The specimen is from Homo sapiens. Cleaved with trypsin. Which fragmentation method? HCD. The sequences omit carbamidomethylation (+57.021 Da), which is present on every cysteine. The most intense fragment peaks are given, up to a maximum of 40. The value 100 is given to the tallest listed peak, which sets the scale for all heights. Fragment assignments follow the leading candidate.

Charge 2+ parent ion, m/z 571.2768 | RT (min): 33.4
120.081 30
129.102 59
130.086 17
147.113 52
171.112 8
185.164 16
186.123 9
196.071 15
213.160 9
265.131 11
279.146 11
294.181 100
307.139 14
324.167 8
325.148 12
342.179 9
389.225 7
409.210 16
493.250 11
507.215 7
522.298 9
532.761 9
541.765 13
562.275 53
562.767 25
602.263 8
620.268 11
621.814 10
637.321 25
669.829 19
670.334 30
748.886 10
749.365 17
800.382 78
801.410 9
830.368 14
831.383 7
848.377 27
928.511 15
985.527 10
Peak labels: 120.081 = imm(F) | 129.102 = y1-H2O+ | 130.086 = y1-NH3+ | 147.113 = y1+ | 186.123 = int. GK | 196.071 = b2-H2O+ | 294.181 = y2+ | 324.167 = b3-H2O+ | 325.148 = b3-NH3+ | 342.179 = b3+ | 409.210 = y3+ | 493.250 = y8++ | 522.298 = y4+ | 562.275 = prec-H2O++ | 562.767 = prec-NH3++ | 602.263 = b5-H2O+ | 620.268 = b5+ | 637.321 = y5+ | 800.382 = y6+ | 830.368 = b7-H2O+ | 848.377 = b7+
Putative IDs:
1) [+42.0106]-NGKYDLDFK, 99%
Modifications: acetylation on the N-terminus; Formula: C52H76N12O17; Monoisotopic mass: 1140.5451 Da; Intensity explained: 72%; Bonds covered: 7 of 8; Source protein: Beta-enolase (ENO3, P13929); Measured neutral mass: 1140.539 Da